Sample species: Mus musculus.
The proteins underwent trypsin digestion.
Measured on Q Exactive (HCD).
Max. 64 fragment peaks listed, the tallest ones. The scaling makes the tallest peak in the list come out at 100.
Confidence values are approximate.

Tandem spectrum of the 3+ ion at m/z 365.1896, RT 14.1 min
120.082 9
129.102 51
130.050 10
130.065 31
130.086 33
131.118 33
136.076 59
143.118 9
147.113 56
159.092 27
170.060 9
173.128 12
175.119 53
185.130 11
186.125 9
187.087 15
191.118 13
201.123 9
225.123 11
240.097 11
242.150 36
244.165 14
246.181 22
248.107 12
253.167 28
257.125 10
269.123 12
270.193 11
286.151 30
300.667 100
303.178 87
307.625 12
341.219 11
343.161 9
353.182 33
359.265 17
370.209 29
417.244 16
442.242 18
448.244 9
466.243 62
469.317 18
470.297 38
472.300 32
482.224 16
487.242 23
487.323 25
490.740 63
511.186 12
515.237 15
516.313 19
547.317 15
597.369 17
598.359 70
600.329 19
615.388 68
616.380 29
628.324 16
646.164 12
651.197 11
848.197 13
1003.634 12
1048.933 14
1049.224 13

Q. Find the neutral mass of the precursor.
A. That works out to 1092.547 Da: (m/z − 1.00728) × 3.

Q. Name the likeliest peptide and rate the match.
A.
  IRD[Carbamidomethyl]WYQR, probable

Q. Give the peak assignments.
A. 136.076 imm(Y) | 159.092 imm(W) | 175.119 y(1) | 253.167 b(2)-NH3 | 270.193 b(2) | 286.151 y(2)-NH3 | 303.178 y(2) | 442.242 b(3) | 466.243 y(3) | 482.224 y(6)-NH3++ | 490.740 y(6)++ | 515.237 internal-RD[Carbamidomethyl]W | 600.329 a(4) | 628.324 b(4)